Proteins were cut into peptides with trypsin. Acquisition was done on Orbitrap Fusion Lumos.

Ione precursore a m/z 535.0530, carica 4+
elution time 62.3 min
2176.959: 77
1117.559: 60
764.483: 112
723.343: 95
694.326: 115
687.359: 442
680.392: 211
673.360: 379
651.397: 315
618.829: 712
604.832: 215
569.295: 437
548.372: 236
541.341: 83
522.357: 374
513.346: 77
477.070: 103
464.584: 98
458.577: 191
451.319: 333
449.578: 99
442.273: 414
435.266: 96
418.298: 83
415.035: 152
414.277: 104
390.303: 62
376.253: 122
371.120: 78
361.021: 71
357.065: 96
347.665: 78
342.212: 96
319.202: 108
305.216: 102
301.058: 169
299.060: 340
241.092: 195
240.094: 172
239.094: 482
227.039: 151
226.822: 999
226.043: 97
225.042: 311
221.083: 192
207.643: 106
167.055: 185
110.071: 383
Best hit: (tmtpro)-IFN(deam)DRGEVHIEAK(tmtpro)
Confidence: confident, 98%
Neutral mass: 2136.183 Da
Marked peaks:
* 110.071 = Imm-H
* 305.216 = cleaved tag
* 390.303 = a1
* 418.298 = b1
* 442.273 = y5-H2O 2+
* 451.319 = y1
* 458.577 = b9 3+
* 522.357 = y2
* 569.295 = b7 2+
* 618.829 = b8 2+
* 651.397 = y3
* 680.392 = b3
* 687.359 = b9 2+
* 764.483 = y4